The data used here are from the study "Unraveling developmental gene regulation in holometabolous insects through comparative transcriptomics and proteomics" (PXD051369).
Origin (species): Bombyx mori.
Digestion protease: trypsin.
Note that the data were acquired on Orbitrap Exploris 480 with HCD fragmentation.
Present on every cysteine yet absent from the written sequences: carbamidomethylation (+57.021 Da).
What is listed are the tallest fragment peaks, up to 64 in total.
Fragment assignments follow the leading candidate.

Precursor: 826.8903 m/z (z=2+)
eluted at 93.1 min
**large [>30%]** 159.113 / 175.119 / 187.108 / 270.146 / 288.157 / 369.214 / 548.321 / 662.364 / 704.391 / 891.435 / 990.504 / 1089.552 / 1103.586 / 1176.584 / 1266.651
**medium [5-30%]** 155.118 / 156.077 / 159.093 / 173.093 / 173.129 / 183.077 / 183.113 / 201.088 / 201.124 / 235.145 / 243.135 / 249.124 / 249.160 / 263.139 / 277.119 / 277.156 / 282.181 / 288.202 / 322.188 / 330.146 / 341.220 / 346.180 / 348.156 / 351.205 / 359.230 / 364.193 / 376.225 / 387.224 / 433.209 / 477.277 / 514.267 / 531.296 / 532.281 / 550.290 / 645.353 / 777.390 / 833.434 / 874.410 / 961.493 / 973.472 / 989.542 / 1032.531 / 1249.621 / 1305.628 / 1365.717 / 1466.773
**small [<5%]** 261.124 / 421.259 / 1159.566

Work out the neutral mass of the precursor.
The value is 1651.766 Da, the product of (m/z − 1.00728) and 2.

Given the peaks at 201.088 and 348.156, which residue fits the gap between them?
Gap 147.068: phenylalanine (F), residue mass 147.068.

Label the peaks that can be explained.
Imm-W (159.093); a2 (173.093); y1 (175.119); b2-H2O (183.077); b2 (201.088); y2 (322.188); b3-H2O (330.146); b3 (348.156); y3 (421.259); y5 (704.391); y6 (833.434); y7 (961.493); y8 (1032.531); y9 (1089.552); y10-NH3 (1159.566); y10 (1176.584); y11 (1305.628)

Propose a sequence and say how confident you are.
EAFESGAQEPWVFR - high
Probable co-eluting peptide: SVTVYLVNDNPYIR (2+, m/z 826.94): b2 (187.108); b3 (288.157); y2 (288.202); b4 (387.224); y4 (548.321); b5 (550.290); y5 (662.364); y6 (777.390); y7 (891.435); y8 (990.504); y9 (1103.586); y10 (1266.651); y11 (1365.717); y12 (1466.773)